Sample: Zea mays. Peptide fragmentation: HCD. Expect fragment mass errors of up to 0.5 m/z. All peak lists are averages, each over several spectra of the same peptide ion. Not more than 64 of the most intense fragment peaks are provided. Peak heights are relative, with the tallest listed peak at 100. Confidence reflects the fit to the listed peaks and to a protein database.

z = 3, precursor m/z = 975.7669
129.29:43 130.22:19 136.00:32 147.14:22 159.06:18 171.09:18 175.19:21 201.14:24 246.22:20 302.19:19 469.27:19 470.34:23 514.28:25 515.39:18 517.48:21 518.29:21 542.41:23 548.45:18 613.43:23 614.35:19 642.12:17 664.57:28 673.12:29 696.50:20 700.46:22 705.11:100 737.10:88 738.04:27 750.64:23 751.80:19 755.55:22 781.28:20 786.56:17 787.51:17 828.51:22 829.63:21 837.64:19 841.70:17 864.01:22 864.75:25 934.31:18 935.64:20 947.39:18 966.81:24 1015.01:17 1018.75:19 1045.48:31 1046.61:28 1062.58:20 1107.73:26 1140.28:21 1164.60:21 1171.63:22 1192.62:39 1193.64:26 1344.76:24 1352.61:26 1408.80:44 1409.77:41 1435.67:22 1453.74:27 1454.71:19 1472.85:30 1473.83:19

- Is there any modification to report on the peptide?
  Yes. The peptide carries the following: carbamidomethylation on C9, carbamidomethylation on C12, oxidation on M16, carbamidomethylation on C17 and oxidation on M18.

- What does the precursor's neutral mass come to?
  Take the m/z, subtract 1.00728, multiply what remains by 3, and you get 2924.279 Da.

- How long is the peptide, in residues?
  26 residues long.

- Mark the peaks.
  147.14 (y1 +K) | 246.22 (y2 +V) | 517.48 (y5 +SAL) | 664.57 (y6 +F) | 864.75 (y8 +SI) | 1171.63 (y10 +C[+57.0215]M[+15.9949]) | 1472.85 (y13 +PGM[+15.9949]) | 737.10 (y13^2) | 201.14 (b2 +LS) | 542.41 (b5 +GFH) | 613.43 (b6 +A) | 700.46 (b7 +S) | 828.51 (b8 +Q) | 1045.48 (b10 +C[+57.0215]G) | 1352.61 (b12 +FC[+57.0215]) | 1453.74 (b13 +T) | 129.29 (y1-18) | 1435.67 (b13-18) | 1164.60 (a11) | 1192.62 (b11 or y21^2) | 1454.71 (b13 M+1) | 1473.83 (y13 M+1)

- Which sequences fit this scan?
  LSGFHASQC[+57.0215]GFC[+57.0215]TPGM[+15.9949]C[+57.0215]M[+15.9949]SIFSALVK
Certainty: very high

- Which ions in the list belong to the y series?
  y1, y2, y5, y6, y8, y10 and y13.